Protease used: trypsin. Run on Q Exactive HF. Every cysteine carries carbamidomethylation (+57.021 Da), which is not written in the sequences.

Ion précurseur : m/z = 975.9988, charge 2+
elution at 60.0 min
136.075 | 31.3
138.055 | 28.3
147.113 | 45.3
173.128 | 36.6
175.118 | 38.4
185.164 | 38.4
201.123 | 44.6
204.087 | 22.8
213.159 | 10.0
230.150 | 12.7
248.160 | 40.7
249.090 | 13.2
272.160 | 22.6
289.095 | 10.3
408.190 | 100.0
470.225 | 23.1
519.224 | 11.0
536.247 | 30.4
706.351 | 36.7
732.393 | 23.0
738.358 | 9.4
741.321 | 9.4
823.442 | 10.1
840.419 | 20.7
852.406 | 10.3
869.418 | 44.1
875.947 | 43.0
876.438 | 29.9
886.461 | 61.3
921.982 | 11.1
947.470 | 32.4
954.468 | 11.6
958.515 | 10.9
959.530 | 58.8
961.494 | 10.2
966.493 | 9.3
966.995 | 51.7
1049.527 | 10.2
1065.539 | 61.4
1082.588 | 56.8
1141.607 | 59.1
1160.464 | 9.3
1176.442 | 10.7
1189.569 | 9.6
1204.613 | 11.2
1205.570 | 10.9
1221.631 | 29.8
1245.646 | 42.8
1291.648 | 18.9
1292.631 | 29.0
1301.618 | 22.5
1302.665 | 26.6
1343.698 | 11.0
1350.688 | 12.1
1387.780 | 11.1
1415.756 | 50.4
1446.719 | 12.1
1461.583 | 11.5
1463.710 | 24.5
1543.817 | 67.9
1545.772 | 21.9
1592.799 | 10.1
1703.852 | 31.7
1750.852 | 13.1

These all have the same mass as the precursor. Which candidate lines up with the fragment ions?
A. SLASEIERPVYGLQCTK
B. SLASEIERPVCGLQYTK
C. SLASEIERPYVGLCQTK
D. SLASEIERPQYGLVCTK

SLASEIERPVYGLQCTK, choice A.

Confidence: firm, 99%
Fragment annotation: 136.075 -> imm(Y); 147.113 -> y1; 173.128 -> a2; 201.123 -> b2; 230.150 -> y2-H2O; 248.160 -> y2; 272.160 -> b3; 289.095 -> internal-QC; 408.190 -> y3; 470.225 -> b5-H2O; 519.224 -> y4-NH3; 536.247 -> y4; 706.351 -> y6; 732.393 -> y12(2+); 840.419 -> y14(2+); 852.406 -> y7-NH3; 869.418 -> y7; 875.947 -> y15(2+); 886.461 -> b8; 966.493 -> b9-NH3; 966.995 -> precursor-H2O(2+); 1065.539 -> y9; 1082.588 -> b10; 1204.613 -> y10-NH3; 1221.631 -> y10; 1245.646 -> b11; 1302.665 -> b12; 1350.688 -> y11; 1415.756 -> b13; 1446.719 -> y12-NH3; 1543.817 -> b14; 1592.799 -> y13; 1703.852 -> b15; 1750.852 -> y15